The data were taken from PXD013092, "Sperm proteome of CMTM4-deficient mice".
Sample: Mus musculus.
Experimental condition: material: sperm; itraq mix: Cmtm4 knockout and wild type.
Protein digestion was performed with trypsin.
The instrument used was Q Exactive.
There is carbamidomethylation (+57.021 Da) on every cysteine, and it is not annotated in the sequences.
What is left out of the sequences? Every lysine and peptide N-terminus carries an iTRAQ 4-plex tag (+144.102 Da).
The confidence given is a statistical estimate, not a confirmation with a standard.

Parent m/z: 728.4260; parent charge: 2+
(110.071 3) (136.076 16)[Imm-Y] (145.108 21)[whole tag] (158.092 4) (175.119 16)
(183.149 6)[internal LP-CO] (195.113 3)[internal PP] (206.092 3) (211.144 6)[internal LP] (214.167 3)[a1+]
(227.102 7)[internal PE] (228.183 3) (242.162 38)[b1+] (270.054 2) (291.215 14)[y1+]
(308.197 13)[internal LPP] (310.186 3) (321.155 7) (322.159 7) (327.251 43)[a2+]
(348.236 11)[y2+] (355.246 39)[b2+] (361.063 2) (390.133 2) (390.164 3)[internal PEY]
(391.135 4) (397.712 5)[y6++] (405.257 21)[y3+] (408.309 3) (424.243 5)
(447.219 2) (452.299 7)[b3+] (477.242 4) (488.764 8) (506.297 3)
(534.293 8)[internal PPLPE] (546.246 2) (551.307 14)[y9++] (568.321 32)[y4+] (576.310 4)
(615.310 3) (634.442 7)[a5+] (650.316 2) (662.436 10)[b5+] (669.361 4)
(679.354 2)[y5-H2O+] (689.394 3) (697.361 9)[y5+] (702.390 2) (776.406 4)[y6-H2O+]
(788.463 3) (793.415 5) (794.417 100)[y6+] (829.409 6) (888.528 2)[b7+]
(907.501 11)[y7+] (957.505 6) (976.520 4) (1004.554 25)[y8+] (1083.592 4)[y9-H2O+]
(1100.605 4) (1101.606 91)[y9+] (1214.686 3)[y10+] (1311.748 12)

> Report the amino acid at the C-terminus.
That is lysine (K).

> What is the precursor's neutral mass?
(m/z − 1.00728) × 2 = 1454.837 Da.

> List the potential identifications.
PLPPLPEYGGK
Confidence: confident, 99%

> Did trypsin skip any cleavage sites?
No missed cleavages.